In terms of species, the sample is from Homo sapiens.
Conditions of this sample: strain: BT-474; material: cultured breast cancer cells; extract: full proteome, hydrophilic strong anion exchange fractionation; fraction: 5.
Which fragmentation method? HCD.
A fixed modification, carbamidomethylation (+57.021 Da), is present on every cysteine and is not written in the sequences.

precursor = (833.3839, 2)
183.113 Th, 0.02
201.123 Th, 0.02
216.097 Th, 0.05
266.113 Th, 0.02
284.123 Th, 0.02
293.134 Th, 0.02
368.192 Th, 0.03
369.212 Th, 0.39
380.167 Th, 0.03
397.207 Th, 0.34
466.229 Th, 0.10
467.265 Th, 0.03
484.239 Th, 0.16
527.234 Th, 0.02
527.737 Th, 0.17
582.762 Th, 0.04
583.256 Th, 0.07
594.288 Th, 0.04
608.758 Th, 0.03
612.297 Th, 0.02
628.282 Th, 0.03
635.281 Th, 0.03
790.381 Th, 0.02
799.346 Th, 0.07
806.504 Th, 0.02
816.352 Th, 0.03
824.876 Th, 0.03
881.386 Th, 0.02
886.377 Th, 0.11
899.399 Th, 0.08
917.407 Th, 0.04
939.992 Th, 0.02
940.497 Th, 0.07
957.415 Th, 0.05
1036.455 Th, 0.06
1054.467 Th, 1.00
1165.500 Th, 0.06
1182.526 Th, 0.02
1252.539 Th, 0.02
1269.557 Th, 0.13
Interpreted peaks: 183.113 (IS-18 internal); 201.123 (IS internal); 216.097 (SQ internal); 266.113 (b3-18); 284.123 (b3); 293.134 (y2); 369.212 (a4); 380.167 (y3); 397.207 (b4); 466.229 (b5-18); 484.239 (b5); 527.234 (y4); 527.737 (y10^2+); 582.762 (y11-18^2+); 583.256 (y11-17^2+); 594.288 (b6-18); 612.297 (b6); 628.282 (y5); 635.281 (y12^2+); 799.346 (y7); 824.876 (prec-17^2+); 886.377 (y8); 957.415 (y9); 1036.455 (y10-18); 1054.467 (y10); 1165.500 (y11-17); 1182.526 (y11); 1252.539 (y12-17); 1269.557 (y12)
Putative IDs:
* (pyro)-QTAISQPASGNTFSHH - 0.99
Modifications: cyclisation to pyroglutamate on the N-terminus
Precursor error: -0.6 ppm
Matched intensity: 89%
Backbone bonds with an ion: 11 of 15
Source protein: Ubiquitin-associated protein 2-like (UBAP2L, Q14157)
Position in protein: 321-336
Organism: Homo sapiens
Neutral mass: 1664.753 Da
Order not shown by the fragments: Q1-A3, G10-N11